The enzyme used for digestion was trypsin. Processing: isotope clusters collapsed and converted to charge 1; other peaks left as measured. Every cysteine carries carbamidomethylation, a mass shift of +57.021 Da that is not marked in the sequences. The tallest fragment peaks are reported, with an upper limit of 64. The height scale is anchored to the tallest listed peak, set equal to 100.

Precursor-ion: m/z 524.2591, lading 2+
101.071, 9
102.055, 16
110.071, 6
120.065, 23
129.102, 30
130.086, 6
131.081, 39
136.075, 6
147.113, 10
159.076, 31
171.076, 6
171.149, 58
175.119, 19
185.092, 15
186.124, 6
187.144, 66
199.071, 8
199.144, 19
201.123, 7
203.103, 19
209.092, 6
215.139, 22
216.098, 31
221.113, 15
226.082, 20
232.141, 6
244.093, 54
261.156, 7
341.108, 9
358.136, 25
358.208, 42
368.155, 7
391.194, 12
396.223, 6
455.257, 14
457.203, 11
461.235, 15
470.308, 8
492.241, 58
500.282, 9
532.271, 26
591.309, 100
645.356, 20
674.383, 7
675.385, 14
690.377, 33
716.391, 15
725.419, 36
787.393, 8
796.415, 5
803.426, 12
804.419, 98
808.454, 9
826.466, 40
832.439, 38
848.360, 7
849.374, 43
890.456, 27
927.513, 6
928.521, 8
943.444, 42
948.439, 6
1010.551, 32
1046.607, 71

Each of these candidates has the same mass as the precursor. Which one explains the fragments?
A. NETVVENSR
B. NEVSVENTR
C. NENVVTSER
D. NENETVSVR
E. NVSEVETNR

Candidate C.

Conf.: 99%
Interpreted peaks: Imm-E (102.055) | y1 (175.119) | a2 (216.098) | b2-H2O (226.082) | b2 (244.093) | b3-NH3 (341.108) | b3 (358.136) | y3 (391.194) | b4 (457.203) | y4 (492.241) | y5 (591.309) | y6 (690.377) | y7-NH3 (787.393) | y7 (804.419)